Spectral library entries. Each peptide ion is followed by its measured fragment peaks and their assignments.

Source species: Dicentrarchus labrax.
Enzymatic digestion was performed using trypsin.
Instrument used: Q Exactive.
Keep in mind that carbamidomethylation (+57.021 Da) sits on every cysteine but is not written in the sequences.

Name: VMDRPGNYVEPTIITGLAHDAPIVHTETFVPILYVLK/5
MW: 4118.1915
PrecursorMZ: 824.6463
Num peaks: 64
294.182 15 internal PTI-18
312.192 16 internal PTI
324.228 11 internal PIL
359.265 11 y3
385.684 6 b7^2
395.229 10
397.281 6
423.224 10
425.276 7 internal PTII
453.219 34
467.217 41 b8^2
487.292 9 internal PILY
494.239 6
502.245 13 b4
502.753 15
516.751 11 b9^2
522.329 13 y4
581.272 8 b10^2
586.360 9 internal PILYV
635.414 10 y5
703.316 7
770.361 45 b7
771.941 6
780.450 9 y13^2
802.384 7
834.357 9
845.549 49 y7
845.807 9
883.168 8 y24^3
905.430 30 a8
920.861 6 y25^3
931.427 14
933.425 100 b8
944.618 12 y8
954.879 8
971.068 8
973.530 6
981.227 7
986.896 18 y27^3
1004.499 20 a9
1008.536 7
1019.560 8 y18-17^2
1032.494 38 b9
1057.569 15
1062.468 12
1088.608 7
1090.590 9
1091.688 12 y9
1096.609 10 y19^2
1113.592 6
1132.129 10 y20^2
1133.535 14 a10
1161.537 65 b10
1163.134 9
1192.734 17 y10
1217.183 9 y22^2
1267.708 11 y23^2
1300.719 8
1321.779 20 y11
1324.247 7 y24^2
1399.797 14
1422.826 26 y12
1559.881 9 y13
1560.888 11 y13 isotope
Posterior probability: 99%

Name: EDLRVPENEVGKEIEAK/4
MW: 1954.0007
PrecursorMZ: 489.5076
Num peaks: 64
136.076 11
147.113 21 y1
171.149 40
175.119 4
181.060 6
183.113 4
185.103 7
186.124 10 internal GK
197.129 4 internal VP
199.071 8
199.107 10 internal PE-28
199.144 7
200.139 4 y2-18
201.123 6 y2-17
215.085 4
216.098 6 internal EN-28
217.137 7
218.150 33 y2
226.082 6 internal EN-18
227.066 5 b2-18
227.102 12 internal PE
228.135 4
235.107 7
244.093 10 internal EN
248.629 10 b4-18^2
253.166 7
260.106 15
270.192 6 internal LR
303.214 9
329.182 8 y3-18
340.149 5 b3-18
341.145 8 internal PEN
347.192 8 y3
387.721 5 y7^2
388.165 4
437.255 6 y8^2
460.276 8 y4
468.256 7
470.187 6 internal PENE
481.740 5
496.251 100 b4-18
517.310 4
558.799 6 y10^2
567.324 18
571.308 5 y5-18
589.319 14 y5
595.319 36 b5-18
604.341 20
614.314 5 y11-18^2
617.325 4
634.326 11
639.307 5
671.845 9 y12^2
716.392 6
717.408 6 y6
736.388 6
752.393 5
767.403 35
774.434 30 y7
821.414 10 b7-18
838.441 5
873.502 11 y8
880.489 21
1008.546 8
Posterior probability: 99%

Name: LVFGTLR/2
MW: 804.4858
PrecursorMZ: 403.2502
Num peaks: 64
56.050 2
70.066 7
72.082 36 Imm-V
84.081 5
86.097 100 Imm-L/I
88.040 5
88.685 1
92.482 6
101.071 4
110.072 17
110.681 2
120.081 19 Imm-F
129.066 2
129.102 5
130.065 9
130.086 2
134.644 2
136.076 11
136.176 1
143.118 3
147.113 7
157.013 2
159.092 5
164.207 2
170.060 2
175.071 3
175.119 14 y1
185.081 2
185.165 46 a2
195.088 4
196.765 2
201.778 2
213.160 12 b2
214.635 2 y4-18^2
215.140 2 internal TL
215.334 2
222.031 2
237.134 2
250.607 2
252.108 2
260.115 2
260.197 2
269.106 2
271.177 4 y2-17
283.340 2
288.203 4 y2
294.182 3
306.145 2 internal FGT
308.172 3
366.152 3
389.250 2 y3
401.287 10
407.265 3
446.272 11 y4
500.357 5
506.334 4
552.149 2
576.315 3 y5-17
593.341 35 y5
594.263 5
605.404 2
705.363 2
747.238 2
787.103 2
Posterior probability: 98%